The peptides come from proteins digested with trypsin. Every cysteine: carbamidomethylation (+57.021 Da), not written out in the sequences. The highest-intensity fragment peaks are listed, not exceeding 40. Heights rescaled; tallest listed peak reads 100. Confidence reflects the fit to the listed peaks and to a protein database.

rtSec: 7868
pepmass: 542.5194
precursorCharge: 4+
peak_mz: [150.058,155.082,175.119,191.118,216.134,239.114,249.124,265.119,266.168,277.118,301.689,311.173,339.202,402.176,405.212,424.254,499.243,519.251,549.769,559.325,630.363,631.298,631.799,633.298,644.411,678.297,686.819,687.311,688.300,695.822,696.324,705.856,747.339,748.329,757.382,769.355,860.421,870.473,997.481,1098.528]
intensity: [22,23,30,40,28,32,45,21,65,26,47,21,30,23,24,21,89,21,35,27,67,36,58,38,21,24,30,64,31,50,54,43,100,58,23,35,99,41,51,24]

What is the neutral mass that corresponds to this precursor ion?
With 1.00728 as the proton mass, (m/z − 1.00728) × 4 = 2166.048 Da.

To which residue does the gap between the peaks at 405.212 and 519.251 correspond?
With a residue mass of 114.043, asparagine (N) matches the gap of 114.039.

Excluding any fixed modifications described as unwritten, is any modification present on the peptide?
No, nothing to report.

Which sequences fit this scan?
YKGPIAFEYTHINNNTER
Confidence in the match: 99%
Runners-up: n/a

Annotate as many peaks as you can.
155.082 = internal GP; 175.119 = y1; 239.114 = internal TH; 249.124 = internal FE-CO; 265.119 = internal YT; 277.118 = internal FE; 339.202 = internal GPIA; 402.176 = internal YTH; 405.212 = y3; 499.243 = y8(2+); 519.251 = y4; 549.769 = y9(2+); 559.325 = b5; 630.363 = b6; 631.298 = y10(2+); 633.298 = y5; 686.819 = y11-H2O(2+); 687.311 = y11-NH3(2+); 695.822 = y11(2+); 696.324 = y11(2+) isotope; 747.339 = y6; 769.355 = y12(2+); 860.421 = y7; 997.481 = y8; 1098.528 = y9